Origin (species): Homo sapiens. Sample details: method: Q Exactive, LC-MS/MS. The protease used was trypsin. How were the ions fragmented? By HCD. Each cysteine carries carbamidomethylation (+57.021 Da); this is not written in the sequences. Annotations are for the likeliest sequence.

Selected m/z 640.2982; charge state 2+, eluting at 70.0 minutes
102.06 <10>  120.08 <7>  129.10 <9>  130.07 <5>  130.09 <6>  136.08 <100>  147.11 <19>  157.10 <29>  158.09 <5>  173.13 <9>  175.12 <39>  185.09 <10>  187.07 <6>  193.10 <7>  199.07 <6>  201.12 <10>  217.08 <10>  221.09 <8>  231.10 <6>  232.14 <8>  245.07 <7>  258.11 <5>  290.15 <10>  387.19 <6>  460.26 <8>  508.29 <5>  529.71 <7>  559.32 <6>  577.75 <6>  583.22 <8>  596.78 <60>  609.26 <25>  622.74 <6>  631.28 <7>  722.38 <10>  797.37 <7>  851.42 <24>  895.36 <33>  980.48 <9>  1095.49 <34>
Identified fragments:
175.12 y1
232.14 y2
460.26 y4
559.32 y5
722.38 y6
851.42 y7
980.48 y8
1095.49 y9
596.78 y10++
185.09 b2
158.09 y1-NH3
157.10 a2
631.28 prec-H2O++
217.08 internal-N(+0.98)E-CO
245.07 internal-N(+0.98)E
102.06 imm(E)
136.08 imm(Y)
Potential peptides:
#1 SPN(+0.98)EEYVEVGR | 0.99
Formula: C54H82N14O22; Theoretical neutral mass: 1278.5728 Da; Protein's organism: Homo sapiens; Precursor neutral mass: 1278.582 Da